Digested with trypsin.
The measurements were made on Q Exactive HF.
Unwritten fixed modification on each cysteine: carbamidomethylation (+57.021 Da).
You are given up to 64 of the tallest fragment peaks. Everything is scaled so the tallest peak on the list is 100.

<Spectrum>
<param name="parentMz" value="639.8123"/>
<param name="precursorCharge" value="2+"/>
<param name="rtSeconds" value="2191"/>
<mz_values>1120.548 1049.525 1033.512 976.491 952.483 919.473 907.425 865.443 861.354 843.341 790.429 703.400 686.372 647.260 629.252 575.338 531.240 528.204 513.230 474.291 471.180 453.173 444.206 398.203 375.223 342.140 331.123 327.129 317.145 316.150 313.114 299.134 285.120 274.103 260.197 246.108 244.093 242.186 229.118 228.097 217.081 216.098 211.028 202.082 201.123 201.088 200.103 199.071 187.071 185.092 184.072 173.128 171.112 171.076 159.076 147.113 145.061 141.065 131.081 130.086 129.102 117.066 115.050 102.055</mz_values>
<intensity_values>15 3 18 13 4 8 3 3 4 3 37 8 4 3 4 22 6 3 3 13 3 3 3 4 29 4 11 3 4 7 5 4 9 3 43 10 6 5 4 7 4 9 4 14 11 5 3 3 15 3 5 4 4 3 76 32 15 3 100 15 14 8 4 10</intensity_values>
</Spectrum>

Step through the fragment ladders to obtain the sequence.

The precursor at m/z 639.8123, charge 2+, has a neutral mass of 1277.610 Da.

y series (read from the C-terminus; start 19.018, water plus a proton):
y1 147.113: +128.095 = K
y2 260.197: +113.084 = L/I
y3 375.223: +115.026 = D
y4 474.291: +99.068 = V
y5 575.338: +101.047 = T
y6 703.400: +128.062 = Q
y7 790.429: +87.029 = S
y8 919.473: +129.044 = E
y9 976.491: +57.018 = G
y10 1033.512: +57.021 = G
y11 1120.548: +87.036 = S
From the last y ion up to MH+: 158.07 = a mass that would fit A + S, or G + T

b ladder as read from the N-terminus, with a proton (1.007) as the base:
b2 159.076: +158.069 = a mass that would fit A + S, or G + T
b3 246.108: +87.032 = S

Partial sequence: [158.069]SGGESQTVDLK. Leu and Ile weigh the same, so both are written L.

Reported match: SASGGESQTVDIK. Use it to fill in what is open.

SA accounts for the 158.069 gap (calc. 158.069).
Calculated mass 1277.610 Da; observed 1277.610 Da.

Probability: 99%
Annotated peaks: 102.055 imm E, 115.050 int(GG), 117.066 int(SG-CO), 129.102 y(1)-H2O, 130.086 y(1)-NH3, 131.081 a(2), 141.065 b(2)-H2O, 145.061 int(SG), 147.113 y(1), 159.076 b(2), 173.128 int(TV-CO), 184.072 int(SGG-H2O), 187.071 int(GE), 199.071 int(ES-H2O), 201.123 int(TV), 202.082 int(SGG), 216.098 int(SQ), 217.081 int(ES), 228.097 b(3)-H2O, 229.118 int(DI), 242.186 y(2)-H2O, 244.093 int(GGE), 246.108 b(3), 260.197 y(2), 274.103 int(GES), 285.120 b(4)-H2O, 299.134 int(SQT-H2O), 316.150 int(TVD), 317.145 int(SQT), 331.123 int(SGGE), 342.140 b(5)-H2O, 375.223 y(3), 444.206 int(QTVD), 471.180 b(6)-H2O, 474.291 y(4), 575.338 y(5), 686.372 y(6)-NH3, 703.400 y(6), 790.429 y(7), 919.473 y(8), 976.491 y(9), 1033.512 y(10), 1120.548 y(11)